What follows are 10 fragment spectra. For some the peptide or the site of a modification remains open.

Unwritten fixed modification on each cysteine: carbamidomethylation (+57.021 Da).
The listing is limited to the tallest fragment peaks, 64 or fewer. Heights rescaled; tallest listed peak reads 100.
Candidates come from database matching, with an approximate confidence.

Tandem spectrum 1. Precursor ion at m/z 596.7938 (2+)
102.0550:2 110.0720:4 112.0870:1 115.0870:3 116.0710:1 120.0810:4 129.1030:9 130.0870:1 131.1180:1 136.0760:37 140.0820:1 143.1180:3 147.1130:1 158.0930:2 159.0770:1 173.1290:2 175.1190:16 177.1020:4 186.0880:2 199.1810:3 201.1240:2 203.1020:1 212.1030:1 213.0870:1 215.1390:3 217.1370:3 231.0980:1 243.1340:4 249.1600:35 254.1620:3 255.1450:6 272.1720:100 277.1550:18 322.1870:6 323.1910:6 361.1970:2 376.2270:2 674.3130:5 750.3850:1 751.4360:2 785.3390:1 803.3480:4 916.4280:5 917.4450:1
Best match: YLIETEGDPR (70%)
Measured neutral mass: 1191.573 Da
Marked peaks:
272.1720,y2+
136.0760,immonium Y
249.1600,a2+
277.1550,b2+
175.1190,y1+
255.1450,y2-NH3+
674.3130,y6+
916.4280,y8+
243.1340,IE internal
803.3480,y7+
215.1390,IE-CO internal
254.1620,y2-H2O+
158.0930,y1-NH3+
102.0550,immonium E
112.0870,immonium R-NH3
203.1020,ET-CO internal
785.3390,y7-H2O+
231.0980,ET internal
213.0870,DP internal

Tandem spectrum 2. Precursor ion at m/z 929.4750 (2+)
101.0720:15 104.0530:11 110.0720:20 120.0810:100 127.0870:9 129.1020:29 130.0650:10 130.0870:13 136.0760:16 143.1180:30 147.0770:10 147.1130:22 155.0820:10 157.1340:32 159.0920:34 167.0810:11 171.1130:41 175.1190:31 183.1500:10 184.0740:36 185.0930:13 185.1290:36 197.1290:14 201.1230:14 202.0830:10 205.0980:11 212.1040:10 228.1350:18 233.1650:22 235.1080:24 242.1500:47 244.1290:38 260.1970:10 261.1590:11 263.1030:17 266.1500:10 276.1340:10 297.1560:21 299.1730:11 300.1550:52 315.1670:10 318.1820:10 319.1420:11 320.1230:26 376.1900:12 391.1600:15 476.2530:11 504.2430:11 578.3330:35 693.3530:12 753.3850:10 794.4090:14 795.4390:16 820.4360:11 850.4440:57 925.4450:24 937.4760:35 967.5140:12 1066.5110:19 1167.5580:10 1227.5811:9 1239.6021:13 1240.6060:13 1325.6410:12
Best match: none found
Measured neutral mass: 1856.935 Da

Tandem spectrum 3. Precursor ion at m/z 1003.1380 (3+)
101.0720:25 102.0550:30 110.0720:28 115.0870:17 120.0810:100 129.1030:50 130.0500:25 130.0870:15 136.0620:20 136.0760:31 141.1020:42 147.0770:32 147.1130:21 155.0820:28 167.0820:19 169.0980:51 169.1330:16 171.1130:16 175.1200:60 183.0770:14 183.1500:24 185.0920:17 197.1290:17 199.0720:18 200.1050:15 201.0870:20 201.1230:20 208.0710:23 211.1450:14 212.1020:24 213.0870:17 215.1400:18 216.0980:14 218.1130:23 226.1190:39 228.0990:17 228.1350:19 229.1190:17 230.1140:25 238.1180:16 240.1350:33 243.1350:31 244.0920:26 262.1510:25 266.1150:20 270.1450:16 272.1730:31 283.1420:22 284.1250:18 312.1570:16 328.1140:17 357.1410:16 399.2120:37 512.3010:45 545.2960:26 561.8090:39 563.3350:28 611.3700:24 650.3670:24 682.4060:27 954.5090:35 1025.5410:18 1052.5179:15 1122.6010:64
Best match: no confident match
Measured neutral mass: 3006.392 Da

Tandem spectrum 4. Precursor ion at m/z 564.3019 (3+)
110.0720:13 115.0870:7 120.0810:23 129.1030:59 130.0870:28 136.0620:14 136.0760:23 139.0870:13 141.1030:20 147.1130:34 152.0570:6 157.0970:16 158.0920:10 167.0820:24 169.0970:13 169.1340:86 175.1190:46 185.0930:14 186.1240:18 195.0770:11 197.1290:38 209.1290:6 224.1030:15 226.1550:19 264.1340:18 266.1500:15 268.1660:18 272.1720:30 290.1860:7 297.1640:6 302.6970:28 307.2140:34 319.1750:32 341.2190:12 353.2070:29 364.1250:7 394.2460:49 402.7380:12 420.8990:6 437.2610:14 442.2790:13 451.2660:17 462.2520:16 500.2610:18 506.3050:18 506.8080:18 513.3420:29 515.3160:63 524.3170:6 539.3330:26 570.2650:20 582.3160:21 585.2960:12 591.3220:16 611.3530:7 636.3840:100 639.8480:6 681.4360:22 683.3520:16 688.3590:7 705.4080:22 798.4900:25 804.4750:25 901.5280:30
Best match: no reliable match
Measured neutral mass: 1689.884 Da

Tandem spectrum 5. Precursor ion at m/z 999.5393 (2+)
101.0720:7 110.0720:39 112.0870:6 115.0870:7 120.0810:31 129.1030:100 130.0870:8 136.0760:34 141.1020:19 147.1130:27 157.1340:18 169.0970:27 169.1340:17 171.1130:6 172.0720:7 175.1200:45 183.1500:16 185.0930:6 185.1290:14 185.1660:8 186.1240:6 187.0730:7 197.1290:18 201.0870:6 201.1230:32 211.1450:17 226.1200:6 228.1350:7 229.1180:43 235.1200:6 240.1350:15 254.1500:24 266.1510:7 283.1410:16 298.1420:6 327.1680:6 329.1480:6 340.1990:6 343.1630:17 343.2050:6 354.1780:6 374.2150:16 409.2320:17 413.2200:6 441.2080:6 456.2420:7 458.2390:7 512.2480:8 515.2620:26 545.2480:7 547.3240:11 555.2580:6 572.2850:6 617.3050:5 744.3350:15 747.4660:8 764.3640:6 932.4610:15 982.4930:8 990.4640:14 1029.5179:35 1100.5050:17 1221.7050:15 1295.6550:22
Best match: unassigned
Measured neutral mass: 1997.064 Da

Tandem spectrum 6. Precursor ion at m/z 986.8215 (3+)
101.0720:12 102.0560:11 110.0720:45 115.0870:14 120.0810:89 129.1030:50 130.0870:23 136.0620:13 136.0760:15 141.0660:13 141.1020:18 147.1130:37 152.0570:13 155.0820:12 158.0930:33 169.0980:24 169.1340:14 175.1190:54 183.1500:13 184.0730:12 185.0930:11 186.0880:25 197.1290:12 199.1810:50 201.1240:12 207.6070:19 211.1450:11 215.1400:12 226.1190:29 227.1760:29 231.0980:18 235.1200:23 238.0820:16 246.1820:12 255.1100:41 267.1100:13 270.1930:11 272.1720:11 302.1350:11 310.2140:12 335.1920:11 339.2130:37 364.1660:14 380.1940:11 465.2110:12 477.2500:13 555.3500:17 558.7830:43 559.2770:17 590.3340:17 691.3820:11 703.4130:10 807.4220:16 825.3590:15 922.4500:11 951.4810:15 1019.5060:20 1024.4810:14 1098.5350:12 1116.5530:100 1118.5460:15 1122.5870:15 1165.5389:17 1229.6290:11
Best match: unknown
Measured neutral mass: 2957.443 Da

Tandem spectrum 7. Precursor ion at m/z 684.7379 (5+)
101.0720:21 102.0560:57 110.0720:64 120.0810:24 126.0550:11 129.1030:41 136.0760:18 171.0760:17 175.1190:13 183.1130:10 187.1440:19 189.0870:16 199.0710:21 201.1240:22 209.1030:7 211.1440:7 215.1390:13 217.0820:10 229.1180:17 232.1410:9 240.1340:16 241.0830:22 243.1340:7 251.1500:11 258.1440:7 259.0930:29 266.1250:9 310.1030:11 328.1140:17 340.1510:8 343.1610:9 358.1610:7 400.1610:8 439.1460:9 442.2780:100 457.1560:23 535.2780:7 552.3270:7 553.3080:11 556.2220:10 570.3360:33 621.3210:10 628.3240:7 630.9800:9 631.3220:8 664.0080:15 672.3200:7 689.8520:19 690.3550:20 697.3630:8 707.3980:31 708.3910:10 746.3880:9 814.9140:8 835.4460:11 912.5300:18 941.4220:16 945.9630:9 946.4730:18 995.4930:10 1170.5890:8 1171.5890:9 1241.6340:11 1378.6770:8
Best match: unidentified
Measured neutral mass: 3418.653 Da

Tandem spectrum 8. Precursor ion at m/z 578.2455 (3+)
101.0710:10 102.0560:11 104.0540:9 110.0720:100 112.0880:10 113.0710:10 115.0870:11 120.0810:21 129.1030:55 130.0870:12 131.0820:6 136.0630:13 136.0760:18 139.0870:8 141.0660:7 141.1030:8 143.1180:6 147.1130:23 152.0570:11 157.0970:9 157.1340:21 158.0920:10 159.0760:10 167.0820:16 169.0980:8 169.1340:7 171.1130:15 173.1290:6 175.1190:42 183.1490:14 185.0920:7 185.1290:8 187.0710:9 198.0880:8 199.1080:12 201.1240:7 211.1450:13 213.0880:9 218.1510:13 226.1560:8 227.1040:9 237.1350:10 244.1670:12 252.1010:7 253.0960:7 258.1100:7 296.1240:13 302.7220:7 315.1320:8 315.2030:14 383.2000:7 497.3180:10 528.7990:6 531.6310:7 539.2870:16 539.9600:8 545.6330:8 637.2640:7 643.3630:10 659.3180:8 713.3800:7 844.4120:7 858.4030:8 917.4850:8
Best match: no reliable match
Measured neutral mass: 1731.715 Da

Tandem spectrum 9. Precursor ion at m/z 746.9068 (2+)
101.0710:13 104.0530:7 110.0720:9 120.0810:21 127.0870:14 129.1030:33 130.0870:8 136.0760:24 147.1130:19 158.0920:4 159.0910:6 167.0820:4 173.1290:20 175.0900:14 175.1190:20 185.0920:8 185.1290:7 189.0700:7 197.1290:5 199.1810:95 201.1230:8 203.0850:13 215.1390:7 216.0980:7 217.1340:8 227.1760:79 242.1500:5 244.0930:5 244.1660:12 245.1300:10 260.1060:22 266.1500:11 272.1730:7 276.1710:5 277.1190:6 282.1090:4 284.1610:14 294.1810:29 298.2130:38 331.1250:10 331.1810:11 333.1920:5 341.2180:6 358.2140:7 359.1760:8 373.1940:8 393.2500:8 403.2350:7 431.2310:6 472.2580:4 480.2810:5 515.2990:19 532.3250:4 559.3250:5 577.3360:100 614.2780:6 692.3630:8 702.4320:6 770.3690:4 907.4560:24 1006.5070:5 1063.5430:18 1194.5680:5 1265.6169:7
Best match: not identified
Measured neutral mass: 1491.799 Da

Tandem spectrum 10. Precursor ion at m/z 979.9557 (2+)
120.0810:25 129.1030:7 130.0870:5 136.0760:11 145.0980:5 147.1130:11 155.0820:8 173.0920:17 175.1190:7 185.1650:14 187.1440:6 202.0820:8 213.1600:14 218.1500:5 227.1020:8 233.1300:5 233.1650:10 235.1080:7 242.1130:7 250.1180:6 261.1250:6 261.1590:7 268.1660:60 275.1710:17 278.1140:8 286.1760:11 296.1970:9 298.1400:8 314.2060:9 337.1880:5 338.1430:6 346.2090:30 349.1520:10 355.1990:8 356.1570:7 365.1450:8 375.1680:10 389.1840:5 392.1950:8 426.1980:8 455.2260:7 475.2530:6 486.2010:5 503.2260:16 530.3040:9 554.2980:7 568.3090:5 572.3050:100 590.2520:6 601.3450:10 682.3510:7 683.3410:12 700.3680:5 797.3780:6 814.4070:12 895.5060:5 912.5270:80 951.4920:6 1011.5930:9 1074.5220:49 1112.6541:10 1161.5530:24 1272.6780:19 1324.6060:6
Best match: unknown
Measured neutral mass: 1957.897 Da

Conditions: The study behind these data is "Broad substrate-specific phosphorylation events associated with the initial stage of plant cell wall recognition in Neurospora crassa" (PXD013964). The sample was prepared from Neurospora crassa. The protease used was trypsin. What were the spectra measured on? Q Exactive.